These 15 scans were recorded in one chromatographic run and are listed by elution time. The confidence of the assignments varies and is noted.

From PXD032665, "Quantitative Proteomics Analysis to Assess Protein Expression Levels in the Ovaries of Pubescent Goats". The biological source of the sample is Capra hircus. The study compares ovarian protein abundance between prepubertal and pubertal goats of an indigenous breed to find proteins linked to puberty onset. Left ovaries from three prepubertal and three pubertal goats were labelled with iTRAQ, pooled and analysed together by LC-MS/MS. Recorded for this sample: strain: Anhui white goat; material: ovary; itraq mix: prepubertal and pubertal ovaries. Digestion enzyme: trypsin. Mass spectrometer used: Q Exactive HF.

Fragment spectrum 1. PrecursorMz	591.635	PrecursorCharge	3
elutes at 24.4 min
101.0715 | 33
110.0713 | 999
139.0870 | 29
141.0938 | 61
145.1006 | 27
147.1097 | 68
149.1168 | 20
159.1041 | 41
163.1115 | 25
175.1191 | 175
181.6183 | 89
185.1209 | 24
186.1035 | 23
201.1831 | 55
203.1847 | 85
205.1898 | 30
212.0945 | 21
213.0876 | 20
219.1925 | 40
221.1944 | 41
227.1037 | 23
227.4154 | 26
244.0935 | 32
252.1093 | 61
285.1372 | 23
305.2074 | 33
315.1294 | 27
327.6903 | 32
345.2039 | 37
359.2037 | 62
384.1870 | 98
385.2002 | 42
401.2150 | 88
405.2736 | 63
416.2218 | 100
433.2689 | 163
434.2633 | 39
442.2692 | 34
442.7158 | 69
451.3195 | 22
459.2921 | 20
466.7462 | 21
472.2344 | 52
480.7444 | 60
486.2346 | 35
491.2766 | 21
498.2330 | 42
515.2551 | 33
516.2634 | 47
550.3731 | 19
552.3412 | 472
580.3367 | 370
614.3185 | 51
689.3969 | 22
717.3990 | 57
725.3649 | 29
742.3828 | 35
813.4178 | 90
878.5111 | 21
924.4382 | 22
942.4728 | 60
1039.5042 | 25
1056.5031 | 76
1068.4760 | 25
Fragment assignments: nothing assigned
Likeliest peptide: unassigned

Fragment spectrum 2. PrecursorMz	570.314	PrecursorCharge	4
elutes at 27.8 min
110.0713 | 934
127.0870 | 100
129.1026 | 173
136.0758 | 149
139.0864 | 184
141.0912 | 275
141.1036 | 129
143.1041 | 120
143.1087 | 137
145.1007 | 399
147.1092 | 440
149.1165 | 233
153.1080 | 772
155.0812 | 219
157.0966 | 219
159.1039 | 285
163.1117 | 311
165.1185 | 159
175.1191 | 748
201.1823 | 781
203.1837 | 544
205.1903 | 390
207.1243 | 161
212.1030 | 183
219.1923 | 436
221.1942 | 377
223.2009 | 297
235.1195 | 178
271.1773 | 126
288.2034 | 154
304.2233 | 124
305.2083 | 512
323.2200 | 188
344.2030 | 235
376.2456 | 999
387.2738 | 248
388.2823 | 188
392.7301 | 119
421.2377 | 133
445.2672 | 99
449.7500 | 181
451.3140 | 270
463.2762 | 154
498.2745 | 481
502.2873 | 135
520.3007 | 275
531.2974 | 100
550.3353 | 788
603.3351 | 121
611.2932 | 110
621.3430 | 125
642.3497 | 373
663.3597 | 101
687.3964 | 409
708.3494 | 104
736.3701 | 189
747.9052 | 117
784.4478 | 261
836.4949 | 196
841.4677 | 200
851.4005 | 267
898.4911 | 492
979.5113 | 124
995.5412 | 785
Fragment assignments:
110.0713 immonium H
127.0870 int. PG-CO
136.0758 immonium Y
155.0812 int. PG
175.1191 y1
207.1243 int. PH-CO
212.1030 int. PGG
235.1195 int. PH
271.1773 y2-NH3
288.2034 y2
344.2030 y5(2+)
376.2456 b1
387.2738 y3
392.7301 y6(2+)
421.2377 y7(2+)
445.2672 b2-H2O
449.7500 y8(2+)
463.2762 b2
498.2745 y9(2+)
502.2873 b3-H2O
520.3007 b3
550.3353 y4
603.3351 b4-H2O
621.3430 b4
642.3497 b7(2+)
663.3597 int. N(+0.98)DK(+304.21)
687.3964 y5
736.3701 b5
747.9052 b10(2+)
784.4478 y6
841.4677 y7
851.4005 b6
898.4911 y8
995.5412 y9
Likeliest peptide: (+304.21)-ASGTN(+0.98)DK(+304.21)PGGPHYVLR
Reliability: 98%
Next best: none found
Explained intensity: 54% | Bond coverage: 15 of 15

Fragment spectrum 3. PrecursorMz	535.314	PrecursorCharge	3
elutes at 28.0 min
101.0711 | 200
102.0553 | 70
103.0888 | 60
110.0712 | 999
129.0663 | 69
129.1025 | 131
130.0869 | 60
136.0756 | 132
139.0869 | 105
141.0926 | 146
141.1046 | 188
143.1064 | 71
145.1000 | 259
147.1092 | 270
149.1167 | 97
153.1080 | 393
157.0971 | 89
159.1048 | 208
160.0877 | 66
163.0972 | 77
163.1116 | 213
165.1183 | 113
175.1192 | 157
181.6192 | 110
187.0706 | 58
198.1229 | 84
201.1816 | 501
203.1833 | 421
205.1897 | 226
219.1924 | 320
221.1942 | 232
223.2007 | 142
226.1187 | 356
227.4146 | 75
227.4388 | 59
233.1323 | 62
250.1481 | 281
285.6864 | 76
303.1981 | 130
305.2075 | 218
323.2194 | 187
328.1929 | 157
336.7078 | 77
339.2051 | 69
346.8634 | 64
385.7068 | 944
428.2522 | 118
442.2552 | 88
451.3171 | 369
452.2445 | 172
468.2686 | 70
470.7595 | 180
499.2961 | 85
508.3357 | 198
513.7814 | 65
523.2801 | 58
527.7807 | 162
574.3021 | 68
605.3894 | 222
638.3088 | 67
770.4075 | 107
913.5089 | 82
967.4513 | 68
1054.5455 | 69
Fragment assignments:
110.0712 immonium H
250.1481 b1(2+)
328.1929 b3(2+)
385.7068 b4(2+)
442.2552 b5(2+)
451.3171 y1
470.7595 b6(2+)
499.2961 b1
527.7807 b7(2+)
770.4075 b4
1054.5455 b7
Likeliest peptide: (+304.21)-H(+57.02)VGDLGNVK(+304.21)
Reliability: 90%
Next best: none found
Explained intensity: 31% | Bond coverage: 7 of 8

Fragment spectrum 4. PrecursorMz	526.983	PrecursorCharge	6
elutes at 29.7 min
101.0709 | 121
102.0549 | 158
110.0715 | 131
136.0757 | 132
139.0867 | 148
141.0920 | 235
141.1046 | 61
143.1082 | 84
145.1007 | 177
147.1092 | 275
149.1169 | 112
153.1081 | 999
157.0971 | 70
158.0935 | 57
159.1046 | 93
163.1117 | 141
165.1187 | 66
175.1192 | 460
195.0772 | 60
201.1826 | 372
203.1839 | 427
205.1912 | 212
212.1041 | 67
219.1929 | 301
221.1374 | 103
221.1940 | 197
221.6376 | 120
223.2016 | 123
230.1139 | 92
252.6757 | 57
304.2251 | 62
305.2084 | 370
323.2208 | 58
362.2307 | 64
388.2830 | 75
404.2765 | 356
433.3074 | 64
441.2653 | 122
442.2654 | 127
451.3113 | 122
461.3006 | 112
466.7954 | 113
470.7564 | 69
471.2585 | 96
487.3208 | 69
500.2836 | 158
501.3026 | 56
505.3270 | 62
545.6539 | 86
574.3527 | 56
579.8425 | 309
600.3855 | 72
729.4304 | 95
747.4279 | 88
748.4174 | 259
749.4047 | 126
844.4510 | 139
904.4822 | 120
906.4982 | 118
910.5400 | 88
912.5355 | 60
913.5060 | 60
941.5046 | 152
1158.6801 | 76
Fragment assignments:
101.0709 immonium Q
102.0549 immonium E
158.0935 y1-NH3
175.1192 y1
404.2765 b1
466.7954 y5(2+)
487.3208 b2-H2O
500.2836 y4
505.3270 b2
579.8425 y7(2+)
1158.6801 y7
Likeliest peptide: (+304.21)-VTQEEIK(+304.21)K(+304.21)EPEK(+304.21)PIDR isolated at M+1
Reliability: 85%
Next best: none found
Explained intensity: 20% | Bond coverage: 6 of 15

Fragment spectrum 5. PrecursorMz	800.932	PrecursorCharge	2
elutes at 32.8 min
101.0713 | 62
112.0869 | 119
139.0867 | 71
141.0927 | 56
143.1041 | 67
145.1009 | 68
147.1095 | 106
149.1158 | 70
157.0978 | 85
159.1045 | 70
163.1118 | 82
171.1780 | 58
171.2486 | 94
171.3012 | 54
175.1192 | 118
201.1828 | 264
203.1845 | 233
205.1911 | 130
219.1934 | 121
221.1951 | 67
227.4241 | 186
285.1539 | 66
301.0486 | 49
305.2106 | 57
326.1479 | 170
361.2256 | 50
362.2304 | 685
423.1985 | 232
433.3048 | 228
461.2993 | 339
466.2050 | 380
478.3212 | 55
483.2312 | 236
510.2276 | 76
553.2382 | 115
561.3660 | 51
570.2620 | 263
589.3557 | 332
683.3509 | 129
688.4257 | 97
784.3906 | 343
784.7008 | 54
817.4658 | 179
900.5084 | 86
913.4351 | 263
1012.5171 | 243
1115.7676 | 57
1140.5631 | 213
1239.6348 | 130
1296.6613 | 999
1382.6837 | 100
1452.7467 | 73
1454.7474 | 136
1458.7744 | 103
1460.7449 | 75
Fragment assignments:
101.0713 immonium Q
112.0869 immonium R-NH3
175.1192 y1
305.2106 tag ion
362.2304 b1
433.3048 a2
461.2993 b2
466.2050 y5-NH3
483.2312 y5
553.2382 y6-NH3
561.3660 a3
570.2620 y6
589.3557 b3
683.3509 y7
688.4257 b4
784.3906 y8
817.4658 b5
900.5084 b6-H2O
913.4351 y9
1012.5171 y10
1140.5631 y11
1239.6348 y12
Likeliest peptide: (+304.21)-GVQVETISPGD(-18.01)GR
Reliability: 85%
Next best: none found
Explained intensity: 53% | Bond coverage: 9 of 12

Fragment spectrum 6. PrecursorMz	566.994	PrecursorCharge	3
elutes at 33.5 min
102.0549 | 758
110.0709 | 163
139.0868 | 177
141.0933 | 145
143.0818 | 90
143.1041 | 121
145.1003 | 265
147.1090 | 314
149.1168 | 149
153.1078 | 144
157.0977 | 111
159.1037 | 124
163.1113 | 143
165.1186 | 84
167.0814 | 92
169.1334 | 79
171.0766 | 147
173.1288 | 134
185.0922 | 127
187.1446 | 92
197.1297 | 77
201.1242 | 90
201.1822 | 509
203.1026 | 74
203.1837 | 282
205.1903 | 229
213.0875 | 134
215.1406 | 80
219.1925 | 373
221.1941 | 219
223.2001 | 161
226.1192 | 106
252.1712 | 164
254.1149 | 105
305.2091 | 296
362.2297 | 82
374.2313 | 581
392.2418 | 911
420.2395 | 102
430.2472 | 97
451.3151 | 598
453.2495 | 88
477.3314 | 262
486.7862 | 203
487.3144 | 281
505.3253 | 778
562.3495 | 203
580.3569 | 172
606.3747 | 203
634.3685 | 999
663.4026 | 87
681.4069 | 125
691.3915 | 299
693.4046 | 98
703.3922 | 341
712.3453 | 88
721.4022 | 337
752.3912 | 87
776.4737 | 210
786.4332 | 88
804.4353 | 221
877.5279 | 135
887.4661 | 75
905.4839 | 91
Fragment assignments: nothing assigned
Likeliest peptide: none found

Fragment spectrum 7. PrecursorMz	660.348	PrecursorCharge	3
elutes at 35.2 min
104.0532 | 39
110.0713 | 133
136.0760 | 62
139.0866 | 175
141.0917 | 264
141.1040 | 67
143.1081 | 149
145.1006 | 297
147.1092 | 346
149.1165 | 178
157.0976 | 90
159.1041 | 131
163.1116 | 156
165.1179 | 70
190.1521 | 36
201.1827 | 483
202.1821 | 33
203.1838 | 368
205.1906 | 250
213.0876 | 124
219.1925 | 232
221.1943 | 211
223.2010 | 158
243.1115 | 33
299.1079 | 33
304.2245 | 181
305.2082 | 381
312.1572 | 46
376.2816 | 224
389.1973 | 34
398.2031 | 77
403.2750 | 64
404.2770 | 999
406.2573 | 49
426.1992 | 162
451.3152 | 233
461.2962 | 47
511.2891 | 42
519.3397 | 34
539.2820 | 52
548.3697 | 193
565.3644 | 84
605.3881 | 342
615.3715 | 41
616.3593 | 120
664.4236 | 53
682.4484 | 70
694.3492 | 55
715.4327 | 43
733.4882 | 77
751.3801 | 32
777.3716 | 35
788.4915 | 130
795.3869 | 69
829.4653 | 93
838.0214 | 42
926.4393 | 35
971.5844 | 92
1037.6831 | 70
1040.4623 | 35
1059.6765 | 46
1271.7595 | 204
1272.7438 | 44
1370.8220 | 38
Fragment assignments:
104.0532 immonium M
305.2082 tag ion
406.2573 b1
451.3152 y1
565.3644 y2
664.4236 y3
694.3492 b3
777.3716 b4-H2O
795.3869 b4
926.4393 b5
1040.4623 b6
Likeliest peptide: (+304.21)-TC(+71.04)NTMNQFVNK(+304.21)
Reliability: 40%
Next best: none found

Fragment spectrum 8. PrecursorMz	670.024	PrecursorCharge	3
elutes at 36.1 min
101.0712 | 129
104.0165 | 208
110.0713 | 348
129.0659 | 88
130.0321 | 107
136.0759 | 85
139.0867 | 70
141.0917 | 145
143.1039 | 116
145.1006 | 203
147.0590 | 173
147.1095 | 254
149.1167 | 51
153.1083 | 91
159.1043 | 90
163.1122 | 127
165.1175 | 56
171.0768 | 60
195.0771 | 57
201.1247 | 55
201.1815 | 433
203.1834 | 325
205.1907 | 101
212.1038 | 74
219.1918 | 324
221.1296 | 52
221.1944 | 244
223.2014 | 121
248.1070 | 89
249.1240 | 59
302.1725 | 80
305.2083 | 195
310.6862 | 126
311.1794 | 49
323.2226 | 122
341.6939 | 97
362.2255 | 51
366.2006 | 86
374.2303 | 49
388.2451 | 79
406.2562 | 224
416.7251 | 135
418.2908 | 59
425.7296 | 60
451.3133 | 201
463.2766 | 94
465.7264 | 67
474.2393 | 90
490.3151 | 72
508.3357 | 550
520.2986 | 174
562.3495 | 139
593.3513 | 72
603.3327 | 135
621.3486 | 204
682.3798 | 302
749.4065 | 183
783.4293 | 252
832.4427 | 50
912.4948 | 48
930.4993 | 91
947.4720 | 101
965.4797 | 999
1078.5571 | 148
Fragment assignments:
101.0712 immonium Q
305.2083 tag ion
341.6939 y3(2+)
406.2562 b1
451.3133 y1
463.2766 b2
508.3357 y2
520.2986 b3
593.3513 a4
603.3327 b4-H2O
621.3486 b4
682.3798 y3
749.4065 b5
783.4293 y4
832.4427 b6-H2O
912.4948 y5-H2O
930.4993 y5
947.4720 b7-H2O
965.4797 b7
1078.5571 b8
Likeliest peptide: (+304.21)-TGGTQTDLFTC(+71.04)GK(+304.21)
Reliability: 90%
Next best: none found
Explained intensity: 44% | Bond coverage: 11 of 12

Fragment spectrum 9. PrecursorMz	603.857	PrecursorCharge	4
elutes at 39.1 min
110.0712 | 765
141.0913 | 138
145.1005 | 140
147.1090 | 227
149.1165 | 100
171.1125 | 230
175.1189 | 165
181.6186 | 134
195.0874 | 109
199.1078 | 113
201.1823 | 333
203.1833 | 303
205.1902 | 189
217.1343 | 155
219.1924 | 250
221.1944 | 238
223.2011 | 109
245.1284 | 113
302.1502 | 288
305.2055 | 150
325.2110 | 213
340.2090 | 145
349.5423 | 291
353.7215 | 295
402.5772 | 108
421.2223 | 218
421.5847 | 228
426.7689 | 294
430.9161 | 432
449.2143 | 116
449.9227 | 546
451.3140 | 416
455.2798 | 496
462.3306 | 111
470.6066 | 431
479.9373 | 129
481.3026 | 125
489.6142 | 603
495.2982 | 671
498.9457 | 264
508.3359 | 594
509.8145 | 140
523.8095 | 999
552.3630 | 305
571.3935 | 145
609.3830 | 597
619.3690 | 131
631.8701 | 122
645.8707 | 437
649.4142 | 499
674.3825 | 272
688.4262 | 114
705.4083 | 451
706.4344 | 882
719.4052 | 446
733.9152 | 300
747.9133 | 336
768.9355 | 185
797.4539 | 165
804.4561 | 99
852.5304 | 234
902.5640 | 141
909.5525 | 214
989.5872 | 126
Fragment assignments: nothing assigned
Likeliest peptide: none found

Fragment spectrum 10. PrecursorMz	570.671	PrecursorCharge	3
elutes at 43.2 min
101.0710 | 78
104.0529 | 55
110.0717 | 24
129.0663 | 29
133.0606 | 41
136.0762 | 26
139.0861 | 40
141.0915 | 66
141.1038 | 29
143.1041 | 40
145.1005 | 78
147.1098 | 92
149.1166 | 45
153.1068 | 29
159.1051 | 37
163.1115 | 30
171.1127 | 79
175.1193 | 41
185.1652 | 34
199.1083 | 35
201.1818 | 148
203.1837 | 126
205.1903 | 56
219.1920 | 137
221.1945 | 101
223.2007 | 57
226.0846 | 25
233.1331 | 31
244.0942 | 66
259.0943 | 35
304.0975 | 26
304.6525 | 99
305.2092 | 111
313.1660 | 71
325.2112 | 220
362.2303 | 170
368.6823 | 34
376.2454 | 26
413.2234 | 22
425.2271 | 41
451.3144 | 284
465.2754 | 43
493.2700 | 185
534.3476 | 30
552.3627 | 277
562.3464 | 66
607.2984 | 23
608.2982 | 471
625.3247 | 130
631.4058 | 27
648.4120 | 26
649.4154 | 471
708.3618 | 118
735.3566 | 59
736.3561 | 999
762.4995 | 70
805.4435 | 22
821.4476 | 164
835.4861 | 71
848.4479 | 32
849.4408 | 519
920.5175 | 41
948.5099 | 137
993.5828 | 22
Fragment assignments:
101.0710 immonium Q
104.0529 immonium M
171.1127 int. PT-CO
199.1083 int. PT
305.2092 tag ion
325.2112 y3(2+)
362.2303 b1
451.3144 y1
465.2754 a2
493.2700 b2
534.3476 y2-H2O
552.3627 y2
608.2982 b3
631.4058 y3-H2O
649.4154 y3
708.3618 a4
736.3561 b4
762.4995 y4
821.4476 a5
849.4408 b5
920.5175 a6
948.5099 b6
Likeliest peptide: (+304.21)-GMDQLVLPTK(+304.21)
Reliability: 99%
Next best: none found
Explained intensity: 67% | Bond coverage: 9 of 9

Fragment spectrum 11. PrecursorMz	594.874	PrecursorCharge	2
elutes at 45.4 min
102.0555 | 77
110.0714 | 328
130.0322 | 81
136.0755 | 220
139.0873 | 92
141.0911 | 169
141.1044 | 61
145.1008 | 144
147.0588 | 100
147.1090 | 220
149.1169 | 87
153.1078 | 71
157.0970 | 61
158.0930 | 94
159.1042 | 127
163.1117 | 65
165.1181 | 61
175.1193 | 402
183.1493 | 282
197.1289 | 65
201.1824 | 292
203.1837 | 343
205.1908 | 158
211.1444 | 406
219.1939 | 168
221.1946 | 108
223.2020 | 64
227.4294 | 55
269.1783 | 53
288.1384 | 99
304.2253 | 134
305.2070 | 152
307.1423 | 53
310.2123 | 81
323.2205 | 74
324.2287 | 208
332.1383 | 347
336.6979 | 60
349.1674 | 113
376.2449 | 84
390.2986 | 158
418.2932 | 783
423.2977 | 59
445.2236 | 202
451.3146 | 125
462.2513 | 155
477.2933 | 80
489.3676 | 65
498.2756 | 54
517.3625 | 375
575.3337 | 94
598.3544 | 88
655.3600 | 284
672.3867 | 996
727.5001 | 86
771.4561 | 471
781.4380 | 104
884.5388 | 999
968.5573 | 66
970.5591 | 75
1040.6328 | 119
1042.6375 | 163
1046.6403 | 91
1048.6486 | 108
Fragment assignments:
158.0930 y1-NH3
175.1193 y1
183.1493 int. PI-CO
197.1289 int. VP
211.1444 int. PI
288.1384 int. IC(+71.04)
310.2123 int. VPI
324.2287 int. PII
332.1383 y2-NH3
336.6979 y5(2+)
349.1674 y2
390.2986 a1
418.2932 b1
423.2977 int. VPII
445.2236 y3-NH3
462.2513 y3
489.3676 a2
498.2756 int. PIIC(+71.04)
517.3625 b2
575.3337 y4
655.3600 y5-NH3
672.3867 y5
727.5001 b4
771.4561 y6
Likeliest peptide: (+304.21)-LVPIIC(+71.04)R
Reliability: 90%
Next best: none found
Explained intensity: 51% | Bond coverage: 6 of 6

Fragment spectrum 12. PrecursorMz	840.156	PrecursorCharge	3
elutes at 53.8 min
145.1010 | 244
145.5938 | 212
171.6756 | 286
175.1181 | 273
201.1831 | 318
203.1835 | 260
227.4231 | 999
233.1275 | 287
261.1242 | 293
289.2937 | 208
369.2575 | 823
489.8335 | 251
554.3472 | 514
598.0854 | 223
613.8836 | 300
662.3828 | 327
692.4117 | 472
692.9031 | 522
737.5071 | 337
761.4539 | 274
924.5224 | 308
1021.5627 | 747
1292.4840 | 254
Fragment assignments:
175.1181 y1
233.1275 int. PY-CO
261.1242 int. PY
369.2575 b1(2+)
489.8335 b3(2+)
554.3472 b4(2+)
662.3828 y6
692.4117 b6(2+)
737.5071 b1
761.4539 y7
924.5224 y8
1021.5627 y9
Likeliest peptide: (+304.21)-K(+304.21)LQEFELPYVSVTSLR isolated at M+1
Reliability: 99%
Next best: none found
Explained intensity: 56% | Bond coverage: 9 of 15

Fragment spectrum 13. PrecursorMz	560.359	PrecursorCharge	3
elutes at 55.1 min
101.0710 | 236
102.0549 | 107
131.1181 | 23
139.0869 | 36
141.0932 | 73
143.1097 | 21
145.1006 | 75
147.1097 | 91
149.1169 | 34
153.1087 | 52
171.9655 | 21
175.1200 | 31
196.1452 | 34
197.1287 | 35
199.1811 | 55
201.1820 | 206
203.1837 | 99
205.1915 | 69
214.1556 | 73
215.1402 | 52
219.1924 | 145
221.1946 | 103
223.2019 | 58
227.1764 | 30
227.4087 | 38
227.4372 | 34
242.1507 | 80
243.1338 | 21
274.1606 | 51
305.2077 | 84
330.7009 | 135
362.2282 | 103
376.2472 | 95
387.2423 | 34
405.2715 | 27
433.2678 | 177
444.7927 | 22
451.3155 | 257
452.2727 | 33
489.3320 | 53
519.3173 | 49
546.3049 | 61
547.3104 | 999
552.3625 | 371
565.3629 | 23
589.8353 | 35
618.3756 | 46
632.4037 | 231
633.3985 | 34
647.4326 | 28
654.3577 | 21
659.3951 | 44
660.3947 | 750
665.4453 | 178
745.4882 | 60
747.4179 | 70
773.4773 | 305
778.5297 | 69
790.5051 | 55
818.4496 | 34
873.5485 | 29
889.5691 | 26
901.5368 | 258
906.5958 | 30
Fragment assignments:
101.0710 immonium Q
199.1811 int. LL-CO
214.1556 int. LQ-CO
227.1764 int. LL
242.1507 int. LQ
362.2282 b1
405.2715 a2
433.2678 b2
444.7927 y5-H2O(2+)
451.3155 y1
519.3173 a3
547.3104 b3
552.3625 y2
632.4037 a4
647.4326 y3-H2O
660.3947 b4
665.4453 y3
745.4882 a5
773.4773 b5
778.5297 y4
889.5691 y5-NH3
901.5368 b6
906.5958 y5
Likeliest peptide: (+304.21)-GANLLQILTK(+304.21)
Reliability: 99%
Next best: none found
Explained intensity: 65% | Bond coverage: 9 of 9

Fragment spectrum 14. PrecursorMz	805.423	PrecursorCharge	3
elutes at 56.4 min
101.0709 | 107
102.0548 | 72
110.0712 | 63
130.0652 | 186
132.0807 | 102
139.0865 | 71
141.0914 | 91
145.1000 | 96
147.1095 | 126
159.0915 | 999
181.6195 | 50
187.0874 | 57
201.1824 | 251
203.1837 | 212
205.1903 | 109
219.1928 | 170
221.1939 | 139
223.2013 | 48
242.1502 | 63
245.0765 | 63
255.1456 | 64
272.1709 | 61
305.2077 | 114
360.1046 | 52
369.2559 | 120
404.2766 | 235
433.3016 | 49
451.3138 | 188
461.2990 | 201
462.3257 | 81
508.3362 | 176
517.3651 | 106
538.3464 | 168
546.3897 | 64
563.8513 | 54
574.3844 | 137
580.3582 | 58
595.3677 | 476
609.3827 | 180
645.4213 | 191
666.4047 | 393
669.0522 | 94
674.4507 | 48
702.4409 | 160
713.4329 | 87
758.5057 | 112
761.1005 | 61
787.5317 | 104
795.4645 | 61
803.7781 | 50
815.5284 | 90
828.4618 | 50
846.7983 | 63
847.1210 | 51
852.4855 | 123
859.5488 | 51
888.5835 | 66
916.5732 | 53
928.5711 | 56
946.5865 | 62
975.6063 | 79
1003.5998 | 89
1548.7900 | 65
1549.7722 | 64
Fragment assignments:
101.0709 immonium Q
102.0548 immonium E
159.0915 immonium W
404.2766 b1
451.3138 y1
517.3651 b2
538.3464 y2
609.3827 y3
645.4213 b3
758.5057 b4
795.4645 y4
859.5488 b5
928.5711 b6-H2O
946.5865 b6
1548.7900 b10
Likeliest peptide: (+304.21)-VLQLTSWD(+57.02)EDAWASK(+304.21)
Reliability: 25%
Next best: (+304.21)-VLQLTSWDED(+57.02)AWASK(+304.21) 25%; (+304.21)-VLQLTSWDE(+57.02)DAWASK(+304.21) 20%
The peaks do not settle the modification site.

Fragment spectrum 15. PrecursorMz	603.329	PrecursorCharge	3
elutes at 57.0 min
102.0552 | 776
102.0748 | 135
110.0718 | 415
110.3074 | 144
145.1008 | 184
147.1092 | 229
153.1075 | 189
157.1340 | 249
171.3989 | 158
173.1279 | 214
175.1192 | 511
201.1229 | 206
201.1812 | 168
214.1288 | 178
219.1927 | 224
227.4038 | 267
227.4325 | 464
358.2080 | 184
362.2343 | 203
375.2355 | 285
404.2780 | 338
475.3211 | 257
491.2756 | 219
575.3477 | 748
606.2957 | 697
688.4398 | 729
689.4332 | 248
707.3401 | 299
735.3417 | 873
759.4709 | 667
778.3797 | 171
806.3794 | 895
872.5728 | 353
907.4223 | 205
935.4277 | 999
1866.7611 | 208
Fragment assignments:
102.0552 immonium E
173.1279 int. LS-CO
175.1192 y1
201.1229 int. LS
358.2080 y3-NH3
362.2343 b1
375.2355 y3
491.2756 b2
575.3477 y5
606.2957 b3
688.4398 y6
735.3417 b4
759.4709 y7
806.3794 b5
872.5728 y8
935.4277 b6
Likeliest peptide: (+304.21)-GEDEAELALSLLSR isolated at M+1
Reliability: 99%
Next best: none found
Explained intensity: 64% | Bond coverage: 11 of 13